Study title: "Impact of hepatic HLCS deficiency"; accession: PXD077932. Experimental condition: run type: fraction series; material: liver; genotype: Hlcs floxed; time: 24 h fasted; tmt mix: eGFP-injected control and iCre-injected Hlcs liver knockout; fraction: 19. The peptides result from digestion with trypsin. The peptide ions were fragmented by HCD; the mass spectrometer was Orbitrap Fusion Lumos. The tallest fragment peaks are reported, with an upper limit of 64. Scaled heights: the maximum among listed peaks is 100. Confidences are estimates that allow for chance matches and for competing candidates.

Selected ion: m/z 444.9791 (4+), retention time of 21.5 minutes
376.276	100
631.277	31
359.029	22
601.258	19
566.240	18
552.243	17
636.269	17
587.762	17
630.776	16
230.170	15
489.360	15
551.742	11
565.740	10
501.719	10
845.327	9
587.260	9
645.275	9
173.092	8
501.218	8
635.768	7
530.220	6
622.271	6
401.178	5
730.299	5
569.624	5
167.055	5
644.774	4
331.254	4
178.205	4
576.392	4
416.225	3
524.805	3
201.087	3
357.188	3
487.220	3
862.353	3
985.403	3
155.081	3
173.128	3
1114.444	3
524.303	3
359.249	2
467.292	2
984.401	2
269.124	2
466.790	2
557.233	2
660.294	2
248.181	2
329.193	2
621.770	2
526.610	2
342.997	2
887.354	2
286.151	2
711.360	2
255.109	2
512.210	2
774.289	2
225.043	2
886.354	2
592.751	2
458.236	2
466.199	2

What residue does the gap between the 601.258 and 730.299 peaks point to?
Difference 129.041, in line with glutamate (E) (residue mass 129.043).

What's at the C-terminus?
Lysine, symbol K.

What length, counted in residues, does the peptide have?
Peptide length = 13 residues.

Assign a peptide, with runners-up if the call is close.
1) AEREDEDREASLK(tmt)	99%

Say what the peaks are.
a2 173.09, b2 201.09, tag ion 230.17, int. ER 286.15, a3 329.19, b3 357.19, y1-NH3 359.25, y1 376.28, b10³⁺ 401.18, y6²⁺ 466.79, y6²⁺ 13C 467.29, y2 489.36, b8²⁺ 501.22, y7²⁺ 524.30, y7²⁺ 13C 524.81, int. ERED 530.22, b9²⁺ 565.74, y3 576.39, b5 601.26, b11-H2O²⁺ 635.77, b11²⁺ 644.77, b6 730.30, b7 845.33, b8-NH3 984.40

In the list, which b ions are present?
b2, b3, b5, b6, b7, b8, b9, b10 and b11.

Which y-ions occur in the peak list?
y1, y2, y3, y6 and y7.